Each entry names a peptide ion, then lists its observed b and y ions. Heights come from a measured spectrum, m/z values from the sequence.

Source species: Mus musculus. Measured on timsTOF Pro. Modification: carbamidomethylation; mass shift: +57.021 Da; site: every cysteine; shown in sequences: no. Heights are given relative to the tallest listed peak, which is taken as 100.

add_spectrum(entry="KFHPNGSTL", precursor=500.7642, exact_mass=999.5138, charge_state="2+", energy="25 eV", mzs=[413.230, 588.299, 768.379, 869.426, 624.325, 725.358, 681.347, 510.282, 320.182, 872.426, 491.246, 377.203], intensities=[100, 96, 56, 34, 20, 18, 17, 9, 7, 6, 6, 3], label=["b3", "y6", "b7", "b8", "b5", "y7", "b6", "b4", "y3", "y8", "y5", "y4"])

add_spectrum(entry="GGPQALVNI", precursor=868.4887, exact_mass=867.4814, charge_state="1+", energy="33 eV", mzs=[623.351, 524.283, 737.394, 411.199, 754.446, 529.334, 345.213, 458.297, 340.162, 657.393, 811.467], intensities=[100, 53, 23, 13, 10, 9, 6, 6, 3, 3, 3], label=["b7", "b6", "b8", "b5", "y7", "y5", "y3", "y4", "b4", "y6", "y8"])

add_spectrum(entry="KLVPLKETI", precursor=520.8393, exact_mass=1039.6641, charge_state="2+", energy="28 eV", mzs=[799.492, 700.424, 341.255, 490.287, 679.487, 551.392, 808.529, 909.577, 912.576, 362.192, 603.371, 438.307], intensities=[100, 93, 44, 39, 28, 25, 24, 24, 22, 20, 17, 17], label=["y7", "y6", "b3", "y4", "b6", "b5", "b7", "b8", "y8", "y3", "y5", "b4"])

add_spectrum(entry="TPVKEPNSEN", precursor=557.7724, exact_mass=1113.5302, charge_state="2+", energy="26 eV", mzs=[555.314, 560.231, 689.274, 853.441, 817.369, 766.409, 916.437], intensities=[100, 92, 88, 73, 42, 26, 24], label=["b5", "y5", "y6", "b8", "y7", "b7", "y8"])

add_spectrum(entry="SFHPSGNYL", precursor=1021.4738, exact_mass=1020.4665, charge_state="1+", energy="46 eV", mzs=[469.219, 934.442, 890.379, 650.314, 556.251, 727.316, 787.373, 372.167], intensities=[100, 90, 77, 75, 72, 72, 68, 25], label=["b4", "y8", "b8", "y6", "b5", "b7", "y7", "b3"])

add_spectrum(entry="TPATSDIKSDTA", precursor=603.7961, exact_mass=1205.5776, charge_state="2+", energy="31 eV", mzs=[634.341, 521.257, 458.225, 836.400, 937.447, 1008.484, 814.430, 393.162, 901.463, 1016.490, 749.368, 686.336, 371.193, 573.251], intensities=[100, 98, 85, 84, 83, 78, 73, 72, 57, 43, 40, 38, 35, 22], label=["y6", "y5", "b5", "y8", "y9", "y10", "b8", "y4", "b9", "b10", "y7", "b7", "b4", "b6"])

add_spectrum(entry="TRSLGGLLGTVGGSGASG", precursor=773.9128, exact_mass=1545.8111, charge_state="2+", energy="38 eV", mzs=[458.272, 798.483, 435.183, 345.188, 378.162, 956.552, 591.273, 749.342, 685.399, 492.205, 855.505, 1055.621], intensities=[100, 71, 63, 55, 48, 47, 40, 40, 36, 27, 24, 24], label=["b4", "b8", "y6", "b3", "y5", "b10", "y8", "y10", "b7", "y7", "b9", "b11"])

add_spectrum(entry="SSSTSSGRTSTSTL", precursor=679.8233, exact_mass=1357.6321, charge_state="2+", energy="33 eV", mzs=[996.496, 1097.543, 363.151, 320.182, 450.183, 822.432, 1039.465, 938.417, 750.338, 909.464], intensities=[100, 77, 69, 67, 57, 54, 52, 36, 23, 22], label=["y10", "y11", "b4", "y3", "b5", "y8", "b11", "b10", "b8", "y9"])

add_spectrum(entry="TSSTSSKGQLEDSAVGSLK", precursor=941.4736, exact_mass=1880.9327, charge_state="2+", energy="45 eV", mzs=[404.250, 1018.542, 503.319, 679.326, 661.388, 776.415], intensities=[100, 94, 92, 77, 63, 56], label=["y4", "y10", "y5", "b7", "y7", "y8"])

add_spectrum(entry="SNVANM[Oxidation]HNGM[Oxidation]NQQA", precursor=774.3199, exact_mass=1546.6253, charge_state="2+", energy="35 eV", mzs=[301.151, 372.188, 633.266, 1088.425, 346.172, 1062.409, 778.315, 460.215, 770.325, 915.374, 941.389, 486.231, 664.272, 607.250], intensities=[100, 94, 73, 68, 66, 66, 63, 58, 49, 46, 28, 23, 23, 21], label=["b3", "b4", "b6", "b10", "y3", "y9", "y7", "y4", "b7", "y8", "b9", "b5", "y6", "y5"])

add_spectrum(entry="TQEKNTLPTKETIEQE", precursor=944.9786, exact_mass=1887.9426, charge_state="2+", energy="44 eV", mzs=[748.336, 815.426, 702.342, 487.251, 405.162, 359.156, 977.479, 912.479, 1013.526, 1074.531, 619.293, 876.431, 601.294], intensities=[100, 71, 69, 66, 65, 60, 59, 49, 47, 42, 41, 40, 33], label=["y6", "b7", "b6", "b4", "y3", "b3", "y8", "b8", "b9", "y9", "y5", "y7", "b5"])

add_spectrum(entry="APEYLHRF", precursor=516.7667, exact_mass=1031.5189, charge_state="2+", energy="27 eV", mzs=[459.246, 322.187, 961.489, 574.287, 735.394, 864.436, 572.330, 867.447], intensities=[100, 89, 66, 56, 46, 38, 29, 19], label=["y3", "y2", "y7", "b5", "y5", "y6", "y4", "b7"])

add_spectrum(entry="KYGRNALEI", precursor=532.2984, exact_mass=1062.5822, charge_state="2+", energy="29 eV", mzs=[935.495, 772.431, 505.288, 803.452, 932.495, 374.229, 559.309, 619.331, 690.368, 715.410], intensities=[100, 57, 54, 54, 52, 41, 34, 27, 20, 20], label=["y8", "y7", "b4", "b7", "b8", "y3", "y5", "b5", "b6", "y6"])